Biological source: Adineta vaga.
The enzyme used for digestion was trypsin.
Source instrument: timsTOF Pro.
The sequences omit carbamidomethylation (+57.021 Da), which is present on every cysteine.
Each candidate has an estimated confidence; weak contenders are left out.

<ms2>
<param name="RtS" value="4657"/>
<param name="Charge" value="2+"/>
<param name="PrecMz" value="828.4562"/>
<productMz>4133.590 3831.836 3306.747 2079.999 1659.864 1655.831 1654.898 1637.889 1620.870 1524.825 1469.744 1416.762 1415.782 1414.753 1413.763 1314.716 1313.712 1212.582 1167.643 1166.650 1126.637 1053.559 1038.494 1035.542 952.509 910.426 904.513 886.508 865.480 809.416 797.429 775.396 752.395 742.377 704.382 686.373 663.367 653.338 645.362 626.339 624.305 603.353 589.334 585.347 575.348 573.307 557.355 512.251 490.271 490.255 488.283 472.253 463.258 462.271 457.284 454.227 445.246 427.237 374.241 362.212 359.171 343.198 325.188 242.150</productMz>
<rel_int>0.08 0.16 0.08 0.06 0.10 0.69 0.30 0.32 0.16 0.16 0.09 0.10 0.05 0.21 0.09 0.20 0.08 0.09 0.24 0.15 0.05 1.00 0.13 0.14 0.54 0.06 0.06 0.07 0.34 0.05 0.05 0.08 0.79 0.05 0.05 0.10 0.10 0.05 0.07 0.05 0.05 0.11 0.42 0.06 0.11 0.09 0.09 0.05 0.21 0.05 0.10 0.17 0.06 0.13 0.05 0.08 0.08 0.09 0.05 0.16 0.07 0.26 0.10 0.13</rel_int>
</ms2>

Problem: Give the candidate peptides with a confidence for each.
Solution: LQTFLTSIYTNLNK - secure, 99%

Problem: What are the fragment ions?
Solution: 1053.559 -> y9 | 752.395 -> y6 | 952.509 -> y8 | 589.334 -> y5 | 865.480 -> y7 | 343.198 -> b3 | 1414.753 -> y12 | 490.271 -> b4 | 472.253 -> b4-H2O | 1524.825 -> y13-H2O | 1166.650 -> y10 | 1035.542 -> y9-H2O | 462.271 -> a4 | 242.150 -> b2 | 603.353 -> b5 | 488.283 -> y4 | 325.188 -> b3-H2O | 1313.712 -> y11 | 886.508 -> b8-H2O | 904.513 -> b8 | 585.347 -> b5-H2O | 463.258 -> int. TFLT | 374.241 -> y3